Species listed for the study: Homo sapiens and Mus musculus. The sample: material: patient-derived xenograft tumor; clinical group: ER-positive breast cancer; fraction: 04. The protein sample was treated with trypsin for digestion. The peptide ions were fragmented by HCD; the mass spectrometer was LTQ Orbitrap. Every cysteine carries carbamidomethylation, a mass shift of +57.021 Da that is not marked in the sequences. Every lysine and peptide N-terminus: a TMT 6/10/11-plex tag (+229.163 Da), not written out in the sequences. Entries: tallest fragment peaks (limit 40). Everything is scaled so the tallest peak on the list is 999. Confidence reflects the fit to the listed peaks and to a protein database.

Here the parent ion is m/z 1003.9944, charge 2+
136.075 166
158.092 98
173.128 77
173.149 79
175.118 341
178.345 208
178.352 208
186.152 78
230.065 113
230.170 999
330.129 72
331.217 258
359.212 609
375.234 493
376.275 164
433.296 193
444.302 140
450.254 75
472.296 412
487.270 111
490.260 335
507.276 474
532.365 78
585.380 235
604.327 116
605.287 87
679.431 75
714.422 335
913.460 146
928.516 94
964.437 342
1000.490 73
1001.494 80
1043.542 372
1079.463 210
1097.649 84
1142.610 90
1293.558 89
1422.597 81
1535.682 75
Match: ELIEVDDVMEDDSLR
P(correct): 99%
Also possible: none
Mods: only the fixed ones; Theoretical neutral mass: 2005.9717 Da; Bonds covered: 11 of 14; From protein: GPN-loop GTPase 3 (GPN3, Q9UHW5); Neutral mass: 2005.974 Da
Peak labels: [(158.092, "y1-NH3"), (175.118, "y1"), (230.170, "whole tag"), (330.129, "int VDD"), (331.217, "a1"), (359.212, "b1"), (375.234, "y3"), (444.302, "a2"), (472.296, "b2"), (490.260, "y4"), (585.380, "b3"), (605.287, "y5"), (714.422, "b4"), (928.516, "b6"), (964.437, "y8"), (1043.542, "b7"), (1079.463, "y9"), (1142.610, "b8"), (1293.558, "y11"), (1422.597, "y12"), (1535.682, "y13")]